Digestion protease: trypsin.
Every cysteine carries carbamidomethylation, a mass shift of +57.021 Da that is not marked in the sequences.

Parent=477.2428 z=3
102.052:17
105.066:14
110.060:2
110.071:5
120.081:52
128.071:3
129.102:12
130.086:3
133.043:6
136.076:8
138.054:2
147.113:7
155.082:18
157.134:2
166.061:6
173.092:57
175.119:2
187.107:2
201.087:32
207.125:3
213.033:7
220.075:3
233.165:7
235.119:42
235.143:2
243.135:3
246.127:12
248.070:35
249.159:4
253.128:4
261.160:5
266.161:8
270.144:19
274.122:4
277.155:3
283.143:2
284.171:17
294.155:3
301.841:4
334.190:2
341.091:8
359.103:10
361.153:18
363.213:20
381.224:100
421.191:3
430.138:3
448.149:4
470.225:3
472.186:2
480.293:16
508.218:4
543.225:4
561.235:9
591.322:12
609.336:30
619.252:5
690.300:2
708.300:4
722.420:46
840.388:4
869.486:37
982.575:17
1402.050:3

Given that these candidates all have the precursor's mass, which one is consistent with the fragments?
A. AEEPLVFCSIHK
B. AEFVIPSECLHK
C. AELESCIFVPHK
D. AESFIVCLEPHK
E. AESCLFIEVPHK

The answer is E. Matched b and y ion counts: 3 for A, 3 for B, 5 for C, 4 for D and 12 for E.

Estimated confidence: high, 99%
Matched peaks: 147.113 -> y1+, 284.171 -> y2+, 381.224 -> y3+, 480.293 -> y4+, 609.336 -> y5+, 722.420 -> y6+, 869.486 -> y7+, 982.575 -> y8+, 201.087 -> b2+, 448.149 -> b4+, 561.235 -> b5+, 708.300 -> b6+, 129.102 -> y1-H2O+, 130.086 -> y1-NH3+, 266.161 -> y2-H2O+, 363.213 -> y3-H2O+, 591.322 -> y5-H2O+, 430.138 -> b4-H2O+, 543.225 -> b5-H2O+, 173.092 -> a2+, 207.125 -> internal PH-CO, 220.075 -> internal SC-CO, 233.165 -> internal LF-CO, 235.119 -> internal PH, 243.135 -> internal IE, 246.127 -> internal CL-CO, 248.070 -> internal SC, 261.160 -> internal LF, 274.122 -> internal CL, 334.190 -> internal VPH, 361.153 -> internal SCL, 421.191 -> internal CLF, 508.218 -> internal SCLF, 110.071 -> immonium H, 120.081 -> immonium F, 133.043 -> immonium C(cam)